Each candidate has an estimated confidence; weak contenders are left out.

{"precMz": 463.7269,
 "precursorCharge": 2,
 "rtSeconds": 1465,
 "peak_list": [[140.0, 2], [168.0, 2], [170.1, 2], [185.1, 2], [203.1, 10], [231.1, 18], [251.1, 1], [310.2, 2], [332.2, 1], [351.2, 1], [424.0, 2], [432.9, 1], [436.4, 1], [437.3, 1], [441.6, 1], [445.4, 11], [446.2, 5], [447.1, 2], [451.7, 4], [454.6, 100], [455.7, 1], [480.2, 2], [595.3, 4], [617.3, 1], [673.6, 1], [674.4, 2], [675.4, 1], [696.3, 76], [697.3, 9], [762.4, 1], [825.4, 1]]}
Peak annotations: y2 +YK at 310.2; y5 +N[Deamidated]GI at 595.3; y6 +T at 696.3; b2 +TE at 231.1; a2 at 203.1; precursor-H2O++ at 454.6; y6 isotope at 697.3
Rank 1: TETN[Deamidated]GIYK (prob. 98%)
PTMs: deamidation on N4
Theoretical neutral mass: 925.4393 Da
Bonds covered: 3 of 7
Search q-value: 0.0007
Order not shown by the fragments: T1-E2, N4-I6, Y7-K8

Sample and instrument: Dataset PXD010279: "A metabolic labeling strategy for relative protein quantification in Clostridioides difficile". The sample was obtained from Clostridioides difficile 630. Experimental condition: strain: 630Δerm; material: cells; extract: cytosolic protein fraction; medium: brain heart infusion (BHI) complex medium; time: late exponential phase; internal standard: 15N-labelled cells grown on 15N-CDCM. Proteins were subjected to digestion with trypsin. Instrument: LTQ Orbitrap Velos, CID. Fragments were measured at unit resolution, so match them within 0.5 m/z.